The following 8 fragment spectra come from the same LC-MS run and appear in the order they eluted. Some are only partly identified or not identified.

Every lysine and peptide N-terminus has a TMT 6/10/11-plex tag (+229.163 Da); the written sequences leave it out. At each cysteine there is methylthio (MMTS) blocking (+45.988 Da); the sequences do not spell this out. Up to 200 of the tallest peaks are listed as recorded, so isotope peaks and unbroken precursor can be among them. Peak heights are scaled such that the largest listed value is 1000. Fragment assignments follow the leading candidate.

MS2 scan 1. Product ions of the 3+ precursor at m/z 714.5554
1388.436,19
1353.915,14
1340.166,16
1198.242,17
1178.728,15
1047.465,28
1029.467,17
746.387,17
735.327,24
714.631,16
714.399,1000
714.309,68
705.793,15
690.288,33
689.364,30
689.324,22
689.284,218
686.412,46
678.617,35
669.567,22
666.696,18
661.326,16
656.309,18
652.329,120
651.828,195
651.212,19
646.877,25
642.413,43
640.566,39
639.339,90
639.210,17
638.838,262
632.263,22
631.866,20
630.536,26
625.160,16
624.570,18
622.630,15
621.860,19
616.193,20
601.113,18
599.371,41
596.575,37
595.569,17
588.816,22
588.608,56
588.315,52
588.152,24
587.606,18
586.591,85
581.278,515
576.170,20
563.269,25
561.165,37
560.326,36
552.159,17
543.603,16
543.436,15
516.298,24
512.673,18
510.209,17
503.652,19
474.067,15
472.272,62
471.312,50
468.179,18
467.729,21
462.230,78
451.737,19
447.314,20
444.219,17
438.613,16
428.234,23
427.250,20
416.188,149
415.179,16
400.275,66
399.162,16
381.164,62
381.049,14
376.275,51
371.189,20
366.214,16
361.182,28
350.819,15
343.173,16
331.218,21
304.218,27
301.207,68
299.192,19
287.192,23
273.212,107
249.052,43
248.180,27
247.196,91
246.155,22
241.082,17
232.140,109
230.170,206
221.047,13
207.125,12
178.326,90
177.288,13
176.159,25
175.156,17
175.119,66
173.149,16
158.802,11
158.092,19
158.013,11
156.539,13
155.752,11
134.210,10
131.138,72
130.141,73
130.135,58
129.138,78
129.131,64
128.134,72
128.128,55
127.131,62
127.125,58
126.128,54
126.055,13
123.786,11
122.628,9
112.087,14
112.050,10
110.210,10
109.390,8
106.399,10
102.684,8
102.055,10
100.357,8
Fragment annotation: no ion series assigned
Peptide: unassigned
Observed mass: 2140.644 Da

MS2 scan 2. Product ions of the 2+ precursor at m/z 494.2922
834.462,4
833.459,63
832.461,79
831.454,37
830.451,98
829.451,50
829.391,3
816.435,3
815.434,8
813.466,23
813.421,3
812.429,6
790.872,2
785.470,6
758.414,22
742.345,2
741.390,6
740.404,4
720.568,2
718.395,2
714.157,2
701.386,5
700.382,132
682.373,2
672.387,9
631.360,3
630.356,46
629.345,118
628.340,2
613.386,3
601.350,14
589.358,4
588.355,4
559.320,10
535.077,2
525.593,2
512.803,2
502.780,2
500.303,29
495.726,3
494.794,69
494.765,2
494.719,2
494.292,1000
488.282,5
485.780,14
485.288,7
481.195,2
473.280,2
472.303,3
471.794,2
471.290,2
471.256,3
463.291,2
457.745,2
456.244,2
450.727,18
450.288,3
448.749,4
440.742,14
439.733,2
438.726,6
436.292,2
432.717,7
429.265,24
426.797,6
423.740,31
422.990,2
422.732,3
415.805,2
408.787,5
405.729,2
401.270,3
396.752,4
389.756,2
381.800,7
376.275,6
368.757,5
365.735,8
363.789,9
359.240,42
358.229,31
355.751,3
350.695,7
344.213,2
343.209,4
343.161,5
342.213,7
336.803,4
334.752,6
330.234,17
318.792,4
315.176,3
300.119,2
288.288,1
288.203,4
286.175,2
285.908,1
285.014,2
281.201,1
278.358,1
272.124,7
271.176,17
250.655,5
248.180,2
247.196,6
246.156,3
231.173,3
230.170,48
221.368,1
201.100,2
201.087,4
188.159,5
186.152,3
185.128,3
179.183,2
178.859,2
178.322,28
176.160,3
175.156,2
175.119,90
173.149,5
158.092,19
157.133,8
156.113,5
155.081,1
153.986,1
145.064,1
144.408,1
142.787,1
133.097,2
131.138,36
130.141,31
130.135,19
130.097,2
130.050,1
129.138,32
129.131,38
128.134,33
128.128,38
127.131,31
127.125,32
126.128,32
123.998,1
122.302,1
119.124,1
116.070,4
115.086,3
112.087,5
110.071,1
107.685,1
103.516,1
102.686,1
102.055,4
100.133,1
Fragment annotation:
- 175.119: y1 +R
- 288.203: y2 +I
- 359.240: y3 +A
- 488.282: y4 +E
- 559.320: y5 +A
- 630.356: y6 +A
- 358.229: b1 +Q
- 429.265: b2 +A
- 500.303: b3 +A
- 629.345: b4 +E
- 700.382: b5 +A
- 813.466: b6 +I
- 158.092: y1-NH3
- 271.176: y2-NH3
- 342.213: y3-NH3
- 471.256: y4-NH3
- 682.373: b5-H2O
- 330.234: a1
- 401.270: a2
- 472.303: a3
- 601.350: a4
- 672.387: a5
- 785.470: a6
- 485.288: precursor-H2O++
- 485.780: precursor-NH3++
- 494.292: precursor++
- 157.133: int AI-CO
- 185.128: int AI
- 201.087: int AE
- 272.124: int AAE
- 343.161: int AAEA
- 102.055: immonium E
- 112.087: immonium R-NH3
- 230.170: intact tag
- 126.128: tag reporter
- 127.125: tag reporter
- 127.131: tag reporter
- 128.128: tag reporter
- 128.134: tag reporter
- 129.131: tag reporter
- 129.138: tag reporter
- 130.135: tag reporter
- 130.141: tag reporter
- 131.138: tag reporter
- 231.173: intact tag iso1
- 494.794: precursor++ iso1
- 631.360: y6 iso1
- 701.386: b5 iso1
Peptide: QAAEAIR
Match confidence: fairly high, 85%
Error: -1.4 ppm | Protein: Myosin-4 (Myh4, Q5SX39) | Observed mass: 986.570 Da | Order taken from the database: none

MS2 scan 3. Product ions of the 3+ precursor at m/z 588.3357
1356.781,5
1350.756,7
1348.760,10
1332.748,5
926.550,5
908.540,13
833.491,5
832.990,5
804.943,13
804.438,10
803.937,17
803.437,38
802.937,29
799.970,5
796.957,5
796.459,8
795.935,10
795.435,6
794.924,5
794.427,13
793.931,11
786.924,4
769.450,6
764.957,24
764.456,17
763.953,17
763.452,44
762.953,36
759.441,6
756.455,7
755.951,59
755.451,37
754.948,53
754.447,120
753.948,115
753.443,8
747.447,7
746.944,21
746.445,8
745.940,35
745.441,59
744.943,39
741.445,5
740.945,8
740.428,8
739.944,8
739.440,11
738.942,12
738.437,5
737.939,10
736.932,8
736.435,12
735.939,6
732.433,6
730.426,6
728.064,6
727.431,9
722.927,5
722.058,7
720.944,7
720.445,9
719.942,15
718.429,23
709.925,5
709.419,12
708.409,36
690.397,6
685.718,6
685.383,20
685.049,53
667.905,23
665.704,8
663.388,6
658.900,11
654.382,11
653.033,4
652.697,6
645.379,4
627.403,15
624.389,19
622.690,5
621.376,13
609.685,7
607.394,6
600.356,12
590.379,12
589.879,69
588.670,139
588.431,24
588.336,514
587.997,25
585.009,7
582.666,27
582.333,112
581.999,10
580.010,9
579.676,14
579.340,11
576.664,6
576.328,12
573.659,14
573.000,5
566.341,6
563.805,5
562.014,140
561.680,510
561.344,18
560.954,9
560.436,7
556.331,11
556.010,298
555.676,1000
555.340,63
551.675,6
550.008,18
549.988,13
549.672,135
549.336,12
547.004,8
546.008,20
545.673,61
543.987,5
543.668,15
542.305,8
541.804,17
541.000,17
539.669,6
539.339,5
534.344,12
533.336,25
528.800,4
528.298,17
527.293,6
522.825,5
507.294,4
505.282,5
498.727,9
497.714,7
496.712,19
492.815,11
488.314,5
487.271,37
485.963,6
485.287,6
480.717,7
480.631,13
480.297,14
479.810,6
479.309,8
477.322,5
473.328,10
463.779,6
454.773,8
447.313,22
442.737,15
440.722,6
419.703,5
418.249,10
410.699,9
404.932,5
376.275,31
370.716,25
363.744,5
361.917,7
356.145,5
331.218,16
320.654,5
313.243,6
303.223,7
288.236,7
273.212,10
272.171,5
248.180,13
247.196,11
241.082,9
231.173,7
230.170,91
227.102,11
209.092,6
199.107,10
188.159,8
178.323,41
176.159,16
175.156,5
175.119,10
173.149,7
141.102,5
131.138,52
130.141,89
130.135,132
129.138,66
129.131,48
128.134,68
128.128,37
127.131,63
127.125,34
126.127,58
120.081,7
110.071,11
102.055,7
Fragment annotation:
- 376.275: y1 +K
- 477.322: y2 +T
- 621.376: y4 +SG
- 708.409: y5 +S
- 533.336: y6++ +K
- 331.218: b1 +T
- 418.249: b2 +S
- 528.298: b5++ +S(ph)LK
- 690.397: y5-H2O
- 624.389: y8-H3PO4++
- 667.905: y9-H3PO4++
- 487.271: b3-H3PO4
- 600.356: b4-H3PO4
- 479.309: b5-H3PO4++
- 522.825: b6-H3PO4++
- 566.341: b7-H3PO4++
- 645.379: b9-H3PO4++
- 303.223: a1
- 555.676: precursor-H3PO4+++
- 582.333: precursor-H2O+++
- 588.336: precursor+++
- 230.170: intact tag
- 126.127: tag reporter
- 127.125: tag reporter
- 127.131: tag reporter
- 128.128: tag reporter
- 128.134: tag reporter
- 129.131: tag reporter
- 129.138: tag reporter
- 130.135: tag reporter
- 130.141: tag reporter
- 131.138: tag reporter
- 231.173: intact tag iso1
- 479.810: b5-H3PO4++ iso1
- 528.800: b5++ iso1
- 556.010: precursor-H3PO4+++ iso1
- 582.666: precursor-H2O+++ iso1
- 588.670: precursor+++ iso1
- 709.419: y5 iso1
Peptide: TSS(ph)LKSSGTK
Match confidence: fairly high, 90%
Error: +0.4 ppm | Protein: Rho GTPase-activating protein 24 (Arhgap24, Q8C4V1) | Observed mass: 1761.985 Da | Order taken from the database: S3-L4, S7-G8

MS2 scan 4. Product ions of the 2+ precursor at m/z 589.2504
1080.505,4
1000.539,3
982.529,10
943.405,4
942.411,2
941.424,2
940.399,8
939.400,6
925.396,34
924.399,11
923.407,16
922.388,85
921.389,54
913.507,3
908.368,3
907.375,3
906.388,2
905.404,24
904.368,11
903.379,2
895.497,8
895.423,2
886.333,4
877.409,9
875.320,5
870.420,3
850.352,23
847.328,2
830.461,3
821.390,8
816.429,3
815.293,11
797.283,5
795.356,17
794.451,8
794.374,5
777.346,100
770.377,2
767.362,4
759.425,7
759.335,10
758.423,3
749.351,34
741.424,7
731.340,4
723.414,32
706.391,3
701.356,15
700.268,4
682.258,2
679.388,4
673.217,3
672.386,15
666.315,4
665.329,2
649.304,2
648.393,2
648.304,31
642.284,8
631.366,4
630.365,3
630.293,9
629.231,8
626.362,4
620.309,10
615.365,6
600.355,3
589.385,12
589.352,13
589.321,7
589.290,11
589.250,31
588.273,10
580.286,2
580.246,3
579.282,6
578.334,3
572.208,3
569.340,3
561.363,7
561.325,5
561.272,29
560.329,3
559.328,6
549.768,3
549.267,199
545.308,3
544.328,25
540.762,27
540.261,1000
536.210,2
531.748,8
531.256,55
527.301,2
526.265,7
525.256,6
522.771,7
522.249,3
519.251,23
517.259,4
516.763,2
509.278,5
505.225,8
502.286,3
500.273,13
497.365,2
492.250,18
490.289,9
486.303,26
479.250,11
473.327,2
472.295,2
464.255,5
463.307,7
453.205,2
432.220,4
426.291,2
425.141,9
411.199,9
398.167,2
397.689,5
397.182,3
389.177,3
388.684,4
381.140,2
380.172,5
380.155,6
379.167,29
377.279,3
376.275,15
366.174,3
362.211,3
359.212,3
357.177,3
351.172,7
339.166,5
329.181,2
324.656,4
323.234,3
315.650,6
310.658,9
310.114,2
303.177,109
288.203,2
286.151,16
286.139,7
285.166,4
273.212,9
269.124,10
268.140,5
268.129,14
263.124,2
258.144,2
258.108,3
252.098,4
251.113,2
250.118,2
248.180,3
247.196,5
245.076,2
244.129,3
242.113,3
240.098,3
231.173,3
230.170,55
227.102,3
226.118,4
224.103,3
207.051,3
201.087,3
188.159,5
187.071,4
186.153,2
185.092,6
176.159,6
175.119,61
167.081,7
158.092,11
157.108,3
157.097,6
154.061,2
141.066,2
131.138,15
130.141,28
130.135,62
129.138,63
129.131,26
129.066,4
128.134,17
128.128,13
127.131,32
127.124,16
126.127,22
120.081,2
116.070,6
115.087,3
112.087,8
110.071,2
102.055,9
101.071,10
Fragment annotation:
- 175.119: y1 +R
- 303.177: y2 +Q
- 432.220: y3 +E
- 519.251: y4 +S
- 379.167: b1 +C
- 492.250: b2 +L
- 875.320: b5 +S(ph)SE
- 157.108: y1-H2O
- 158.092: y1-NH3
- 285.166: y2-H2O
- 286.151: y2-NH3
- 701.356: y6-H3PO4
- 561.272: b3-H3PO4
- 648.304: b4-H3PO4
- 777.346: b5-H3PO4
- 905.404: b6-H3PO4
- 351.172: a1
- 464.255: a2
- 847.328: a5
- 540.261: precursor-H3PO4++
- 580.246: precursor-H2O++
- 589.250: precursor++
- 240.098: int EQ-H2O
- 258.108: int EQ
- 101.071: immonium Q
- 102.055: immonium E
- 112.087: immonium R-NH3
- 230.170: intact tag
- 126.127: tag reporter
- 127.124: tag reporter
- 127.131: tag reporter
- 128.128: tag reporter
- 128.134: tag reporter
- 129.131: tag reporter
- 129.138: tag reporter
- 130.135: tag reporter
- 130.141: tag reporter
- 131.138: tag reporter
- 231.173: intact tag iso1
- 380.172: b1 iso1
- 540.762: precursor-H3PO4++ iso1
- 649.304: b4-H3PO4 iso1
Peptide: CLS(ph)SEQR
Match confidence: fairly high, 95%
Error: -0.8 ppm | Protein: Sorbin and SH3 domain containing 1 (Sorbs1, A0A5F8MPJ2) | Observed mass: 1176.486 Da | Order taken from the database: none

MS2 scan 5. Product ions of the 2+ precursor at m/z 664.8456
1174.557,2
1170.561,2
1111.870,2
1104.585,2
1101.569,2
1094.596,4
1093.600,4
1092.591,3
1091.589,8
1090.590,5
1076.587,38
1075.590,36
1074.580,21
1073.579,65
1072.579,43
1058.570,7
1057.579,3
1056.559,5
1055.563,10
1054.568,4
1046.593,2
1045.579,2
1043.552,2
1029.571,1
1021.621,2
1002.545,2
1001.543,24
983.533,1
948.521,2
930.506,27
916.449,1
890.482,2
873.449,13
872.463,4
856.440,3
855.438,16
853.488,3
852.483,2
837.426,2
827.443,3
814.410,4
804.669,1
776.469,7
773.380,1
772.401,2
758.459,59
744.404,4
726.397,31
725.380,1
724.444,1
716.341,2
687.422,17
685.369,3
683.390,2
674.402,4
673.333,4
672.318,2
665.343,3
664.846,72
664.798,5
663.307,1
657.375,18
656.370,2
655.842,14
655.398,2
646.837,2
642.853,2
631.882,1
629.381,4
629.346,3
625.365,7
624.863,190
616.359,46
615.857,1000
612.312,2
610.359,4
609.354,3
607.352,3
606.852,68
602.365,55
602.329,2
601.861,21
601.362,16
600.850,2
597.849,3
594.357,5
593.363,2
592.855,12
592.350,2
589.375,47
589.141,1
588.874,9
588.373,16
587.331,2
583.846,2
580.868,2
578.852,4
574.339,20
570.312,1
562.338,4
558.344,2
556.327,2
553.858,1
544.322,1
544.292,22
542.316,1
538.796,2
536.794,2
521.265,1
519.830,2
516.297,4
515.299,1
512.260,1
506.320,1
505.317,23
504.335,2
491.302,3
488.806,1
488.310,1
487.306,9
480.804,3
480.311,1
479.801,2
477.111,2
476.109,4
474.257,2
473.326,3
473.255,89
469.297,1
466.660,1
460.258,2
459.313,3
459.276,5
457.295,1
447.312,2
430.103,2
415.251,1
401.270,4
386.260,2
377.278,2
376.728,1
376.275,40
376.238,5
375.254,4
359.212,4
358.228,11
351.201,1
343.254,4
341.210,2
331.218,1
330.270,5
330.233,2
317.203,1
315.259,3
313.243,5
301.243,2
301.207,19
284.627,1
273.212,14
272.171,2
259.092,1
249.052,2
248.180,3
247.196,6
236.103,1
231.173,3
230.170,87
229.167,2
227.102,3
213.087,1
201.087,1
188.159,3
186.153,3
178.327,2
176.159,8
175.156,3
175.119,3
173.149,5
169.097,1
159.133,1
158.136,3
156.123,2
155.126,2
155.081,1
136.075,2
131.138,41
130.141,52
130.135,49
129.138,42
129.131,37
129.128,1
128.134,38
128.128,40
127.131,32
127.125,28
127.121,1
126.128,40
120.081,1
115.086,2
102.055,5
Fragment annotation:
- 376.275: y1 +K
- 505.317: y2 +E
- 672.318: y3 +S(ph)
- 301.207: b1 +A
- 358.228: b2 +G
- 473.255: b3 +D
- 544.292: b4 +A
- 657.375: b5 +L
- 487.306: y2-H2O
- 574.339: y3-H3PO4
- 687.422: y4-H3PO4
- 758.459: y5-H3PO4
- 930.506: y7-H3PO4
- 726.397: b6-H3PO4
- 855.438: b7-H3PO4
- 273.212: a1
- 330.233: a2
- 516.297: a4
- 629.381: a5
- 615.857: precursor-H3PO4++
- 655.842: precursor-H2O++
- 664.846: precursor++
- 102.055: immonium E
- 230.170: intact tag
- 126.128: tag reporter
- 127.121: tag reporter
- 127.125: tag reporter
- 127.131: tag reporter
- 128.128: tag reporter
- 128.134: tag reporter
- 129.128: tag reporter
- 129.131: tag reporter
- 129.138: tag reporter
- 130.135: tag reporter
- 130.141: tag reporter
- 131.138: tag reporter
- 231.173: intact tag iso1
- 377.278: y1 iso1
- 474.257: b3 iso1
- 488.310: y2-H2O iso1
- 506.320: y2 iso1
- 616.359: precursor-H3PO4++ iso1
- 665.343: precursor++ iso1
- 856.440: b7-H3PO4 iso1
Peptide: AGDALS(ph)EK
Match confidence: high, 98%
Error: -1.8 ppm | Protein: Nebulin (Neb, A0A571BF58) | Observed mass: 1327.677 Da | Order taken from the database: none

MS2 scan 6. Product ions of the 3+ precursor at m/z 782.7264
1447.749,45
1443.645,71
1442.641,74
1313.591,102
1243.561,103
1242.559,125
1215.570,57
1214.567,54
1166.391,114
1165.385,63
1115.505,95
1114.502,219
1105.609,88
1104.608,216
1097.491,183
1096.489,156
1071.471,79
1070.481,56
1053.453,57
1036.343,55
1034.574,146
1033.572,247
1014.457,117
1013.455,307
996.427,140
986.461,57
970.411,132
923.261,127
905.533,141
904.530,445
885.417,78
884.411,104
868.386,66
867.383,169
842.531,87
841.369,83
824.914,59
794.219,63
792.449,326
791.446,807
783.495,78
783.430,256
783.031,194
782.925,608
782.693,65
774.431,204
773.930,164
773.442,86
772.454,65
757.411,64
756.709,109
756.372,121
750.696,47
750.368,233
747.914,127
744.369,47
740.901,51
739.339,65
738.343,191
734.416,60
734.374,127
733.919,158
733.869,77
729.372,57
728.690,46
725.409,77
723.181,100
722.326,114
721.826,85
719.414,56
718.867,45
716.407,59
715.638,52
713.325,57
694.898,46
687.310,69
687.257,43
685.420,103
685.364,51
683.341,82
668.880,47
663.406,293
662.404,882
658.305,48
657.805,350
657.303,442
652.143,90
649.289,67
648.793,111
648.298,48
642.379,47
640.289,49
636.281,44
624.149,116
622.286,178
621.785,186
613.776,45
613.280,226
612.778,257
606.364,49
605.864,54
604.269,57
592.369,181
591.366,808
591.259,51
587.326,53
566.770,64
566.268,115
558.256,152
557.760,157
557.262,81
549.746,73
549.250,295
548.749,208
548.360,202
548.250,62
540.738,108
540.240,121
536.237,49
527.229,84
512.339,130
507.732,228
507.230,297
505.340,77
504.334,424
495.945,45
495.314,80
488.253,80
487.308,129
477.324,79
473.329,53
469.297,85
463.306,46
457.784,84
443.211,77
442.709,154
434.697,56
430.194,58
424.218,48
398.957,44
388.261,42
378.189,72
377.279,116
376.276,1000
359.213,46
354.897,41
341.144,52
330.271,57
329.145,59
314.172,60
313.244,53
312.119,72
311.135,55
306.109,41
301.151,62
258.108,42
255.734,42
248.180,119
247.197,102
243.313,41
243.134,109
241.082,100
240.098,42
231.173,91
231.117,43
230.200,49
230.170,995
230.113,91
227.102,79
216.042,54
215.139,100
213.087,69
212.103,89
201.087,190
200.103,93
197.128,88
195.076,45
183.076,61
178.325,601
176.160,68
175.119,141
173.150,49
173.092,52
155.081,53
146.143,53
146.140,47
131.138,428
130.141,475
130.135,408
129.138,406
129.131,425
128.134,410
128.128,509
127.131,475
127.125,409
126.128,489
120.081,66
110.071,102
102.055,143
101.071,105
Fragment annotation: no ion series assigned
Peptide: unknown
Observed mass: 2345.157 Da

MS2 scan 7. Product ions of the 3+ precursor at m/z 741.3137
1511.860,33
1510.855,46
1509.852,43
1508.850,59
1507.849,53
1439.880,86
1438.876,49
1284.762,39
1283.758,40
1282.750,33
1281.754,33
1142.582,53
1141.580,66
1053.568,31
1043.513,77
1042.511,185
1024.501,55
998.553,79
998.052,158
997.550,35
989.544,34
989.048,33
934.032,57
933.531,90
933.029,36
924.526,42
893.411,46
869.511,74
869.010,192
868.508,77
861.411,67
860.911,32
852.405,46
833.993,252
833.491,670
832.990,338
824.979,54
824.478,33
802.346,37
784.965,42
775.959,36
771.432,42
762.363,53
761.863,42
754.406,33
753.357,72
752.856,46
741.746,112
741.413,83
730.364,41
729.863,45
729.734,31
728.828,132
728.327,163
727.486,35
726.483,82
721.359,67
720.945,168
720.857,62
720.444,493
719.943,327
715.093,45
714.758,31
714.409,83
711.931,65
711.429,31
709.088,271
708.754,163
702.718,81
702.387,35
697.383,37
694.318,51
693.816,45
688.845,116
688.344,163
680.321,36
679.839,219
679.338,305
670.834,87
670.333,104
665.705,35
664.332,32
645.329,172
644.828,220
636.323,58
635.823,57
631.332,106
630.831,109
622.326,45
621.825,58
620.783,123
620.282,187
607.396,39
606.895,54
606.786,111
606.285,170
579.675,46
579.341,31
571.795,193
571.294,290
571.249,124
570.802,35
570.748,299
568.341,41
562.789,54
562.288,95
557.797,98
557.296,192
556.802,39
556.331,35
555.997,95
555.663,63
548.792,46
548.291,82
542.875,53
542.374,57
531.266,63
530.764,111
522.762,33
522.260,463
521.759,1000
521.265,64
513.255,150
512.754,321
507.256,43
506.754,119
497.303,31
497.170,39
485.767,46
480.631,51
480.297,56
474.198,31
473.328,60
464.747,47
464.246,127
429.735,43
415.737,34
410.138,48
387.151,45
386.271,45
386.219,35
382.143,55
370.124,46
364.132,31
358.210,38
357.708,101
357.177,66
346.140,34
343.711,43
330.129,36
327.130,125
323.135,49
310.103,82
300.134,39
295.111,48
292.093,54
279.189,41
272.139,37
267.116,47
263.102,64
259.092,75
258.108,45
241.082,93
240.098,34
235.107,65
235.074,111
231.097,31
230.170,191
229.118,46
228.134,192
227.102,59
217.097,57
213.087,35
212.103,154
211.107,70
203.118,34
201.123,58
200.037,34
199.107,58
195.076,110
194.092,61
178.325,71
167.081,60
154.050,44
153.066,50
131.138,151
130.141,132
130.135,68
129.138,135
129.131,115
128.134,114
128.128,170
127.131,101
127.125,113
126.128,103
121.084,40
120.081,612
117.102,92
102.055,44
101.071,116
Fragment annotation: no ion series assigned
Peptide: no confident match
Observed mass: 2220.919 Da

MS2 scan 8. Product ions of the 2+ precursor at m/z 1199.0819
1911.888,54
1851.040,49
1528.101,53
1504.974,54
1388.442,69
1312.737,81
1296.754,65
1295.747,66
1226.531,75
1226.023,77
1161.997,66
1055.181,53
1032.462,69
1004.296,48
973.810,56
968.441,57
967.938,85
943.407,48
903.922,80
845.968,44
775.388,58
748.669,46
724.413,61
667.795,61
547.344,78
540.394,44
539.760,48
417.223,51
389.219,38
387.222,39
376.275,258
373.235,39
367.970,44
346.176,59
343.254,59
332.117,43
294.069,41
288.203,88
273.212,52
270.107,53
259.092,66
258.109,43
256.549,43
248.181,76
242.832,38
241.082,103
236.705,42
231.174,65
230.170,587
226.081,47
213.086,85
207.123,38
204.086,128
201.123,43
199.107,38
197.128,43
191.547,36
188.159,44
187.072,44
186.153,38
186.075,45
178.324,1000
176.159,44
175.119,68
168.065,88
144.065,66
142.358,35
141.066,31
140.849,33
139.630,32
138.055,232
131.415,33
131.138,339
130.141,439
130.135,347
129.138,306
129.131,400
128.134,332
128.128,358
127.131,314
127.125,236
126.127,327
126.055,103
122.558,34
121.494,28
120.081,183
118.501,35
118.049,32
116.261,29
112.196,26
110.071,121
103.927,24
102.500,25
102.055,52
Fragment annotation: no ion series assigned
Peptide: no peptide assigned
Observed mass: 2396.149 Da

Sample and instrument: Organism of origin: Mus musculus. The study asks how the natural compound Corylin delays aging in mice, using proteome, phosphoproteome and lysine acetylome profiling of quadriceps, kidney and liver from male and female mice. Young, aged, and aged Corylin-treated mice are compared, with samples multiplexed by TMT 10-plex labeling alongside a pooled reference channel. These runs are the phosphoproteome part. Recorded for this sample: strain: C57BL/6J; material: quadriceps muscle; extract: TiO2 phosphopeptide enrichment (acetyl-lysine flow-through); sex: female; mixed groups: young, aged, aged + Corylin, pooled reference. Protease for the digest: trypsin. Instrument used: Orbitrap Fusion Lumos.